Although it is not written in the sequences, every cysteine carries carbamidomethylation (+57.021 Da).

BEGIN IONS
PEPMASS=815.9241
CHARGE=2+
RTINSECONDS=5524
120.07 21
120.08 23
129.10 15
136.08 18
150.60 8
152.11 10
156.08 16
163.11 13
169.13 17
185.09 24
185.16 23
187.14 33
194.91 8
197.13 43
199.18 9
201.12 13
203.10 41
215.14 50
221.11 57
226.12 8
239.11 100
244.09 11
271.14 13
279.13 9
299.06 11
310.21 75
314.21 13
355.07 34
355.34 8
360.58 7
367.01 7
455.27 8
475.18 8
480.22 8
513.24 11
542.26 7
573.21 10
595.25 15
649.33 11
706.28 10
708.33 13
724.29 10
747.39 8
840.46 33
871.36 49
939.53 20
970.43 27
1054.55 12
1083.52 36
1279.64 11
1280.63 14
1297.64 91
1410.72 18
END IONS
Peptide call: LTLVFEHVDQDLTT (fairly confident, 90%)
Elemental formula: C73H115N17O25
Calculated mass: 1629.8250 Da
Share of listed intensity explained: 50%
Bond coverage: 7 of 13
Protein match: Cyclin-dependent kinase 6 (CDK6, Q00534)
Protein positions: 94-107
Protein's organism: Homo sapiens
Order taken from the database: L1-T2, L3-H7, Q10-D11
What each peak is: 120.07 = y1, 221.11 = y2, 215.14 = b2, 840.46 = b7, 939.53 = b8, 1054.55 = b9, 1297.64 = b11, 649.33 = b11²⁺, 1410.72 = b12, 203.10 = y2-H2O, 197.13 = b2-H2O, 310.21 = b3-H2O, 1279.64 = b11-H2O, 747.39 = b13-H2O²⁺, 187.14 = a2, 244.09 = internal DQ, 314.21 = internal TLV, 480.22 = internal HVDQ, 513.24 = internal VFEH, 120.08 = imm F

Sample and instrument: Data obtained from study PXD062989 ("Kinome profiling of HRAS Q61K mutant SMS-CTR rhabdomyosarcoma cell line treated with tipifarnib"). Sample source (organism): Homo sapiens. Conditions of this sample: strain: SMS-CTR; material: rhabdomyosarcoma cell line; genotype: HRAS Q61K mutant; extract: multiplexed kinase inhibitor bead enrichment. Digestion of the proteins employed trypsin. Data were collected with HCD fragmentation on Q Exactive HF.